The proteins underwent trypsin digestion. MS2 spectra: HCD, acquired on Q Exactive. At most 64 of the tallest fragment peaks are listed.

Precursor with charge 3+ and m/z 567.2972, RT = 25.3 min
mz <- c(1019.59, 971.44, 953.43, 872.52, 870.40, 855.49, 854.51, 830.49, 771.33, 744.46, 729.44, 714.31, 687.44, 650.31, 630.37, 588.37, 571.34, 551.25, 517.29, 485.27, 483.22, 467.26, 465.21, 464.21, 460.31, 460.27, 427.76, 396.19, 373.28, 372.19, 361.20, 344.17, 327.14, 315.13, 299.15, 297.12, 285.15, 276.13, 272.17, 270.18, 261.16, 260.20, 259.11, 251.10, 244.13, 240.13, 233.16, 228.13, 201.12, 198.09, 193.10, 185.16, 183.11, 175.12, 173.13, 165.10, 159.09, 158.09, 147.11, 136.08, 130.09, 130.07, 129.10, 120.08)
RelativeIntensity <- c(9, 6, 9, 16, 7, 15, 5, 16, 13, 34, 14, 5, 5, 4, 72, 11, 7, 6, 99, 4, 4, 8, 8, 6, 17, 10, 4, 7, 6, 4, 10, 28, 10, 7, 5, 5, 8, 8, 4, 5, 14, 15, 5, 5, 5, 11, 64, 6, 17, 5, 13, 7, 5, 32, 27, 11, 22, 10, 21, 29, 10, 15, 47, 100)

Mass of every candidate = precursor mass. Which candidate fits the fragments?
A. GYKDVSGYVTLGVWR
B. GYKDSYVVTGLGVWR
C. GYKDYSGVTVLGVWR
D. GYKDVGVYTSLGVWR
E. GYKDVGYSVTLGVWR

Answer C: GYKDYSGVTVLGVWR.

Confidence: 99%
Explained peaks: 136.08: imm(Y), 158.09: y1-NH3, 159.09: imm(W), 175.12: y1, 193.10: a2, 244.13: int SGV, 270.18: int VLG, 344.17: y2-NH3, 361.20: y2, 460.27: y3, 464.21: b4, 517.29: y4, 630.37: y5, 714.31: b6, 729.44: y6, 771.33: b7, 830.49: y7, 870.40: b8, 953.43: b9-H2O, 971.44: b9